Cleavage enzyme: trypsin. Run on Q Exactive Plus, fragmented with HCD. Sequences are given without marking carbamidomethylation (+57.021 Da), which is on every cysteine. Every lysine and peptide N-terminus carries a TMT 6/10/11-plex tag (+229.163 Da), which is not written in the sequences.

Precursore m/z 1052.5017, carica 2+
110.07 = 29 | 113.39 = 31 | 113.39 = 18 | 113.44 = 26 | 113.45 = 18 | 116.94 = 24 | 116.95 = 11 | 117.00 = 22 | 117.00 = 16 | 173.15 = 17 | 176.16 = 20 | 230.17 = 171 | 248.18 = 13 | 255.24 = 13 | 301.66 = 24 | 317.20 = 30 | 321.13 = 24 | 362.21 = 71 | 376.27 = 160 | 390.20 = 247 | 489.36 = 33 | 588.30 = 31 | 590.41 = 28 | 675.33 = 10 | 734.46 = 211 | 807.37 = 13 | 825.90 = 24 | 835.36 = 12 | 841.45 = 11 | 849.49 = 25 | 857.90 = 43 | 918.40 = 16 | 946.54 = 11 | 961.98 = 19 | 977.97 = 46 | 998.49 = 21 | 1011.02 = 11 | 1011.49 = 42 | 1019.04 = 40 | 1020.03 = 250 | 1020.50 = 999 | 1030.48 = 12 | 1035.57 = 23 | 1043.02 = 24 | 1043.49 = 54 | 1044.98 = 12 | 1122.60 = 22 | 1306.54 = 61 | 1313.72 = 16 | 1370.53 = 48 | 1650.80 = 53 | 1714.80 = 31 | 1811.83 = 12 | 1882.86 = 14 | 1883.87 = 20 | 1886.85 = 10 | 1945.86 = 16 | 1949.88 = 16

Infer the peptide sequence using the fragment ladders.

Precursor m/z 1052.5017, charge 2+, neutral mass 2102.989 Da.

y series from the C-terminal end, starting value H2O + H+ (19.018):
y1 376.27: +357.25 = K(+229.16)
y2 489.36: +113.09 = L/I
y3 590.41: +101.05 = T
y5 734.46: +144.05 = maybe G + S; order not shown
y6 849.49: +115.03 = D
y7 1035.57: +186.08 = W
y8 1122.60: +87.03 = S
y(n) 1714.80: +592.20 = residues not identified by this step
From the last y ion to the intact peptide (MH+): 389.20 = C(+57.02) with the terminal +229.16

Take a proton (1.007) as the start and read the b series from the N-terminus:
b1 390.20: +389.19 = C(+57.02) with the terminal +229.16
b3 588.30: +198.10 = maybe P + T; order not shown
b4 675.33: +87.03 = S
b5 835.36: +160.03 = C(+57.02)
b(n) 1370.53: +535.17 = residues not identified by this step

Joining the ladders at b 835.36 and y 1122.60: 147.04 = M(+15.99)

Together the steps give C[gap 198.10]SCM(ox)SWD[gap 144.05]TLK, with each open stretch written as its mass. L = Leu or Ile.

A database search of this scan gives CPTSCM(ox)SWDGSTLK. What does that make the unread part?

198.10: PT, 198.100 by calculation
144.05: GS, 144.053 by calculation
The peptide's calculated mass is 2102.984 Da.

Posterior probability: 99%
Fragment matches:
y(1): 376.27
y(2): 489.36
y(3): 590.41
y(5): 734.46
y(6): 849.49
y(7): 1035.57
y(8): 1122.60
y(13): 1714.80
y(13)²⁺: 857.90
b(1): 390.20
b(3): 588.30
b(4): 675.33
b(5): 835.36
b(9): 1370.53
y(13)-CH4SO: 1650.80
y(13)-CH4SO²⁺: 825.90
b(6)-CH4SO: 918.40
b(9)-CH4SO: 1306.54
a(1): 362.21
a(5): 807.37
precursor-CH4SO²⁺: 1020.50
precursor-H2O²⁺: 1043.49
cleaved tag: 230.17